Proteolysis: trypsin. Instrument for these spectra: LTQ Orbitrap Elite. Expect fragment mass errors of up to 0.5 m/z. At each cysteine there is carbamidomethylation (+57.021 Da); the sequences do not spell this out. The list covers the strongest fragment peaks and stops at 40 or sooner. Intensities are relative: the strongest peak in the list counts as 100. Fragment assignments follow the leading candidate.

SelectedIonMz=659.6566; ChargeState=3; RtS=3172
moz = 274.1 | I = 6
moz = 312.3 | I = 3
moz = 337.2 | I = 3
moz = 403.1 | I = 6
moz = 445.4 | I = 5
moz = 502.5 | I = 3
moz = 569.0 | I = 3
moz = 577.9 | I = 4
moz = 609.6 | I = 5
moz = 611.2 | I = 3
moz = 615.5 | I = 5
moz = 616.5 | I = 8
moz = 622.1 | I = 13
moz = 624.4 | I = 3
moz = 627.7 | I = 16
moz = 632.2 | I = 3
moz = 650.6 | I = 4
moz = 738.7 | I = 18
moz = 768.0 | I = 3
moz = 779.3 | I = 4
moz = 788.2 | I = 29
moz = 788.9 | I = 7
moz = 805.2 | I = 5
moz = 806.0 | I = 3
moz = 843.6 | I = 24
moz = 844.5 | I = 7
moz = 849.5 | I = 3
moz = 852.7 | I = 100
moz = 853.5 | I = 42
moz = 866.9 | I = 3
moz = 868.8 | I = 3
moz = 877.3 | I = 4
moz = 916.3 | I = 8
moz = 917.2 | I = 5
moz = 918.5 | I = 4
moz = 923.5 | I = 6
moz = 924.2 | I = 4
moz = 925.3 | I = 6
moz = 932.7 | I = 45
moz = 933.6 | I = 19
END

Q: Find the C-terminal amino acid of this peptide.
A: K (lysine).

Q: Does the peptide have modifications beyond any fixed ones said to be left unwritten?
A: None.

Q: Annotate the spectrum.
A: 445.4 is y4, 609.6 is y11^2, 738.7 is y13^2 +EE, 852.7 is y15^2 +EV, 932.7 is y16^2 +C, 622.1 is y16^3, 274.1 is b2 +IC, 403.1 is b3 +E, 916.3 is b16^2, 843.6 is y15-18^2, 788.2 is y14^2 or y7

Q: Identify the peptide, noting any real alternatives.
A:
1. ICEVEEGDKEDIDKAVK	high, 99%